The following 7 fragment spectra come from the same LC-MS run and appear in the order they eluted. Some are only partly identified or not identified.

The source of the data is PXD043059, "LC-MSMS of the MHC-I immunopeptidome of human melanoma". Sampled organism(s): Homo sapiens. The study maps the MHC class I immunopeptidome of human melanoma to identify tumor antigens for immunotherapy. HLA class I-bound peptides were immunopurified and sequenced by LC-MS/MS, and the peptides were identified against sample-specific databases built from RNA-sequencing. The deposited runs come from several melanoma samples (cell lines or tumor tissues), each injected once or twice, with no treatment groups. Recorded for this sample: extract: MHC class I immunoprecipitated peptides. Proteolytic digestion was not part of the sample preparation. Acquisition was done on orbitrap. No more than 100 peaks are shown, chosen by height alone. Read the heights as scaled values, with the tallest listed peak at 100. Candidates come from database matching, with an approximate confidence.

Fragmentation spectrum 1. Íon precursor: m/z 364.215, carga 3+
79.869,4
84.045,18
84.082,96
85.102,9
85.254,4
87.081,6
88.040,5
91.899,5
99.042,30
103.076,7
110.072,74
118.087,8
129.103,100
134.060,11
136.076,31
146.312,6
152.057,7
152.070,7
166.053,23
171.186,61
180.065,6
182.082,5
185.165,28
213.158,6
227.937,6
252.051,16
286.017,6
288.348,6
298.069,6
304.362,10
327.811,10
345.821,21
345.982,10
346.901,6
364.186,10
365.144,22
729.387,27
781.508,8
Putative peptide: no reliable match

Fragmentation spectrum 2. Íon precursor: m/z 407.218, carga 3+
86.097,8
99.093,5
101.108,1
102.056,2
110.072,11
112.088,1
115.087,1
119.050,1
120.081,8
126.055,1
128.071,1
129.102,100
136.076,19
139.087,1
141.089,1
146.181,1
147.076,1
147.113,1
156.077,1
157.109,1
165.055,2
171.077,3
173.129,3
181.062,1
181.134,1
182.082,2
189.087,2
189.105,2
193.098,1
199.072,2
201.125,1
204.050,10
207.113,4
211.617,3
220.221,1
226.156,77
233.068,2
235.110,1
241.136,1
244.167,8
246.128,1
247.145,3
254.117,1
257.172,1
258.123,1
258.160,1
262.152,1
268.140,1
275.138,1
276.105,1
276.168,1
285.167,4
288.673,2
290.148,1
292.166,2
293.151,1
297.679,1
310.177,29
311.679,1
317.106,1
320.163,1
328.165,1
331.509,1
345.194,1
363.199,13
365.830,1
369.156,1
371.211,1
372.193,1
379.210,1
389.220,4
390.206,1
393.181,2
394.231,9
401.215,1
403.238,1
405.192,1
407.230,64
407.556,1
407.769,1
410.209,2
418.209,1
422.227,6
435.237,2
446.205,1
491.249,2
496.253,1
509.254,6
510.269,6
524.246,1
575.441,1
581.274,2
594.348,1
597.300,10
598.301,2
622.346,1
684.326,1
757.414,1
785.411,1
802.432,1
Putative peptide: none found

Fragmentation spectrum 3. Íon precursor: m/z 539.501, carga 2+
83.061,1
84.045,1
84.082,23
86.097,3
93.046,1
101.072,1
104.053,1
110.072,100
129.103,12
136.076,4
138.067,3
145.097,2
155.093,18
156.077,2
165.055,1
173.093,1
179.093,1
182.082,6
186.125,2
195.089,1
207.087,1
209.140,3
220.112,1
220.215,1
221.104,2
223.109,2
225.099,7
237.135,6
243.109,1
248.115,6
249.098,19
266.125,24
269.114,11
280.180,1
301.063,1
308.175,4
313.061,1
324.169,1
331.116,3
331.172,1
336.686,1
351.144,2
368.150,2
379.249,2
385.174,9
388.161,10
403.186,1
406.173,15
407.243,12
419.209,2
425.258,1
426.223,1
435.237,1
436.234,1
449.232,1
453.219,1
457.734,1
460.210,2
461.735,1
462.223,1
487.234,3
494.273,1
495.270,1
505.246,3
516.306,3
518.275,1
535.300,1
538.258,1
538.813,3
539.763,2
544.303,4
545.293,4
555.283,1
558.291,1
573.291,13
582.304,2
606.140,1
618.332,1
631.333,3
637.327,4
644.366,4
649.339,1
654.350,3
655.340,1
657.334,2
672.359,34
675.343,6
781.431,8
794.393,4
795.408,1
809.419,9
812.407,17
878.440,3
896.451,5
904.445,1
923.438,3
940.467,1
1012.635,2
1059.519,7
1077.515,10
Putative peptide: unidentified

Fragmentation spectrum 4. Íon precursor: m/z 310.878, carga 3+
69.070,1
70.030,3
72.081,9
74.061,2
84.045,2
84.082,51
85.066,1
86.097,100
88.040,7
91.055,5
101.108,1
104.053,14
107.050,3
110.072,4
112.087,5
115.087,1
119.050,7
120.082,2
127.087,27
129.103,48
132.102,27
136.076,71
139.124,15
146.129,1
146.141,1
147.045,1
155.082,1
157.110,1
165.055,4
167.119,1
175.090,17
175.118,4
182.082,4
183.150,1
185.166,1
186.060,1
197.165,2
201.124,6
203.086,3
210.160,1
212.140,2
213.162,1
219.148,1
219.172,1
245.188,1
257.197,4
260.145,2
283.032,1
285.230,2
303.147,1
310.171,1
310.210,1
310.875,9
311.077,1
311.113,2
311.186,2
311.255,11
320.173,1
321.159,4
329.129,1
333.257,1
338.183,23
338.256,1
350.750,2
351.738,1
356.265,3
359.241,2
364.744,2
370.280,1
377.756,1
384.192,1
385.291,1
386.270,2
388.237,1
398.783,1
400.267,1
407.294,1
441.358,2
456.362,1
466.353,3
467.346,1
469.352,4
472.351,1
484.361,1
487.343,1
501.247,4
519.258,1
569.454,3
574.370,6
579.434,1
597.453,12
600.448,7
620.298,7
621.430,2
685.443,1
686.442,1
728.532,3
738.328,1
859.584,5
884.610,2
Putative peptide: AMKKKVLL
Match probability: 0.85
Fragment matches: {"86.097": "imm L/I", "84.082": "imm K-NH3", "132.102": "y(1)", "175.090": "a(2)", "104.053": "imm M", "72.081": "imm V", "600.448": "y(5)", "859.584": "y(7)", "469.352": "int. KKVL", "356.265": "y(6)-NH3^2+", "203.086": "b(2)", "245.188": "y(2)", "101.108": "imm K", "484.361": "int. KKKV", "400.267": "b(7)^2+", "472.351": "y(4)", "388.237": "int. MKK"}

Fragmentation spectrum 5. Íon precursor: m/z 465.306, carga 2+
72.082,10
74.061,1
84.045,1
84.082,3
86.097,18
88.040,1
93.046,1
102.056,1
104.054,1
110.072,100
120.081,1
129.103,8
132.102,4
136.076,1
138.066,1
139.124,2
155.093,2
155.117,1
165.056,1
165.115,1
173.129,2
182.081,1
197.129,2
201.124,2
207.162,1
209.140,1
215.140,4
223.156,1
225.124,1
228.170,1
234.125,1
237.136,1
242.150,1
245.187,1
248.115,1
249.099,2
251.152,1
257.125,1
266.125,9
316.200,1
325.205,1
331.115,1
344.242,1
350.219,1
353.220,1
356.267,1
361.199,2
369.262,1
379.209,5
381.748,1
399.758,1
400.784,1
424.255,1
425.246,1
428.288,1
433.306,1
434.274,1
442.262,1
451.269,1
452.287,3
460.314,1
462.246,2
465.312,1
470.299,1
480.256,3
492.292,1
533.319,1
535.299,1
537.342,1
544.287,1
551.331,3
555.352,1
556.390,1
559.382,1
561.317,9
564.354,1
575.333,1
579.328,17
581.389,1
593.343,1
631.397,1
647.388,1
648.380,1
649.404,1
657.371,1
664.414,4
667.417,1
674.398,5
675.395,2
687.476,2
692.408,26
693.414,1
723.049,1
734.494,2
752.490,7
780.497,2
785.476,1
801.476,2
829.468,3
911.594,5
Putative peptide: EIKVKSIL
Match probability: 0.50
Runners-up: ELKVTVKL, 0.40
Fragment matches (top candidate): {"86.097": "imm L/I", "72.082": "imm V", "215.140": "a(2)", "132.102": "y(1)", "84.082": "imm K-NH3", "452.287": "b(4)-H2O", "687.476": "y(6)", "780.497": "b(7)-H2O", "559.382": "y(5)", "460.314": "y(4)", "667.417": "b(6)-H2O", "102.056": "a(1)", "344.242": "y(6)^2+", "353.220": "b(3)-H2O", "245.187": "y(2)", "84.045": "imm E-H2O", "225.124": "b(2)-H2O", "399.758": "b(7)^2+", "470.299": "b(4)", "400.784": "y(7)^2+"}

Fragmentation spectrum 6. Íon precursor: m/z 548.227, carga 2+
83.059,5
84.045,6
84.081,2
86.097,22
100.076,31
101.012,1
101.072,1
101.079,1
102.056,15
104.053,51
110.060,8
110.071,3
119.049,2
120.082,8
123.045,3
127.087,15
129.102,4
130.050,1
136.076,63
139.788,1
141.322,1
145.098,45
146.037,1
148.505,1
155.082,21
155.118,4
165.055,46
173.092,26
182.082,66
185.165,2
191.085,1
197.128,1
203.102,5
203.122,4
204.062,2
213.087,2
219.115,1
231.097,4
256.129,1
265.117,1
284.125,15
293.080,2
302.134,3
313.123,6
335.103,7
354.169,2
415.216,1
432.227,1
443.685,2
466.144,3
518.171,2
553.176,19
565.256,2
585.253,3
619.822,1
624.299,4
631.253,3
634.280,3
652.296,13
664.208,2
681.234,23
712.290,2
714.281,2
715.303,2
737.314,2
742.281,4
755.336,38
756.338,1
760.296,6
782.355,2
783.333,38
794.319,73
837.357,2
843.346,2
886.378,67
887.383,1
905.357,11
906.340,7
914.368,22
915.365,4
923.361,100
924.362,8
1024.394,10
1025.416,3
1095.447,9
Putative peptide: no confident match

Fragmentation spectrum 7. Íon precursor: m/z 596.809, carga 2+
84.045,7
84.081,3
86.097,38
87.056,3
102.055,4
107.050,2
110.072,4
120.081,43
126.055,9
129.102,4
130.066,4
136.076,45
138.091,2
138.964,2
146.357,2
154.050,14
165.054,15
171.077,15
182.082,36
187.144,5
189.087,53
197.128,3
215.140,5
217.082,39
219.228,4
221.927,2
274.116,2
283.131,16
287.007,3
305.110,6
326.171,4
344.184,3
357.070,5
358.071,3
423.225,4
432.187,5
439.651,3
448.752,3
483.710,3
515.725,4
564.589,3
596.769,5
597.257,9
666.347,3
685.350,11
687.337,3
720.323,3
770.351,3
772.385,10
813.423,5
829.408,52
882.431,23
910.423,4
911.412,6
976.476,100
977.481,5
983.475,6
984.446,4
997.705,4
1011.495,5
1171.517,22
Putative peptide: not identified